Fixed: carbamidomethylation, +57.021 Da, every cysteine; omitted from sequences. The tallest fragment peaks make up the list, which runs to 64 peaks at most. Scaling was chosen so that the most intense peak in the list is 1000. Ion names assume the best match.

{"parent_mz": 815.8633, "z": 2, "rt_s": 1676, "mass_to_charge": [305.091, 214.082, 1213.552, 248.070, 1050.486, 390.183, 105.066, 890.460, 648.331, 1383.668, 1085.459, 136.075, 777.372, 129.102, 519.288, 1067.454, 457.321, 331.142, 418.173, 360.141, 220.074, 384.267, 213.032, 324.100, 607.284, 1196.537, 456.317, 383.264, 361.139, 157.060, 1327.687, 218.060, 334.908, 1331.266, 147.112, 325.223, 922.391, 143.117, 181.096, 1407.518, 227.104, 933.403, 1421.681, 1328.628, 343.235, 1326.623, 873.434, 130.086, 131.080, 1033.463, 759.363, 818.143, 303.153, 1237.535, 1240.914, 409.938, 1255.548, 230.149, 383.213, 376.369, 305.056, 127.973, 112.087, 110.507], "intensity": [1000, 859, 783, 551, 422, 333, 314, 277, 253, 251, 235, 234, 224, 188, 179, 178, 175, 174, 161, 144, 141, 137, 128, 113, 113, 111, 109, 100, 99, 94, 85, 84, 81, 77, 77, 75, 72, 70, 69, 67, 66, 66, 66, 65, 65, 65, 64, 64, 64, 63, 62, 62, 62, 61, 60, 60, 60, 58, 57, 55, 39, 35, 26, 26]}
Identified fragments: 147.112 (y1 +K), 519.288 (y4 +RTD), 648.331 (y5 +E), 777.372 (y6 +E), 890.460 (y7 +L), 1050.486 (y8 +C), 1213.552 (y9 +Y), 607.284 (y9^2), 1326.623 (y10 +I), 1383.668 (y11 +G), 248.070 (b2 +SC), 305.091 (b3 +G), 418.173 (b4 +I), 129.102 (y1-H2O), 130.086 (y1-NH3), 759.363 (y6-H2O), 873.434 (y7-NH3), 1033.463 (y8-NH3), 220.074 (a2), 390.183 (a4), 218.060 (internal CG), 324.100 (internal YC), 331.142 (internal CGI), 112.087 (imm. R-NH3), 136.075 (imm. Y)
Best candidate: SCGIYCLEERTDK
Certainty: firm, 99%
Theoretical neutral mass: 1629.7127 Da
Precursor error: -0.4 ppm
Intensity explained: 58%
Bonds covered: 9 of 12
Observed mass: 1629.712 Da
Residues whose order the peaks leave open: S1-C2, R10-D12

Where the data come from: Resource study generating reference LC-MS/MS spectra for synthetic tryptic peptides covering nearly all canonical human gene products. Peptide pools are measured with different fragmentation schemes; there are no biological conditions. Sample conditions: run type: standard. Fragmentation by HCD. The sample consists of synthetic peptides.